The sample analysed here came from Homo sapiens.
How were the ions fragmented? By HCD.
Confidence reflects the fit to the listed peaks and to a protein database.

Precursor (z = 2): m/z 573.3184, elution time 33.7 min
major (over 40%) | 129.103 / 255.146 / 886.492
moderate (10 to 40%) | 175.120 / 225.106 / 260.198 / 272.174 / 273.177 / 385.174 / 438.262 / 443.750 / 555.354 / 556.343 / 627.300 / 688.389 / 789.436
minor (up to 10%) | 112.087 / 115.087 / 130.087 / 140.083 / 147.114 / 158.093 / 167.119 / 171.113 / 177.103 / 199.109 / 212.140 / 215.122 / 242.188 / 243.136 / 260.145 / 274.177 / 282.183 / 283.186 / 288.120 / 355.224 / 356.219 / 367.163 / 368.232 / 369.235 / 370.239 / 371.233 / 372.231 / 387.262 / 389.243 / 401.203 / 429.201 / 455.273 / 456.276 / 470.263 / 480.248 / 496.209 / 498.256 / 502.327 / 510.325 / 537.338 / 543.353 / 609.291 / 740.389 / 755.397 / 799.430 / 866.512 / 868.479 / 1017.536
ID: KMPTGEIEIK [99%]
Formula: C50H88N12O16S; Theoretical neutral mass: 1144.6162 Da; Precursor mass error: +5.3 ppm; Intensity explained: 50%; Bonds covered: 8 of 9; From protein: Aspartate--tRNA ligase, mitochondrial (DARS2, Q6PI48); Protein positions: 133-142; Taxon: Homo sapiens; Measured neutral mass: 1144.622 Da; Order not fixed by the main ion series: G5-E6
Peak labels: 129.103 y1-H2O, 886.492 y8, 627.300 internal PTGEIE, 385.174 internal PTGE, 789.436 y7, 260.198 y2, 443.750 y8++, 688.389 y6, 502.327 y4, 260.145 b2, 498.256 internal PTGEI, 147.114 y1, 130.087 y1-NH3, 1017.536 y9, 371.233 y3-H2O, 868.479 y8-H2O, 389.243 y3, 288.120 internal TGE, 429.201 internal GEIE, 356.219 internal IEI, 401.203 internal TGEI, 242.188 y2-H2O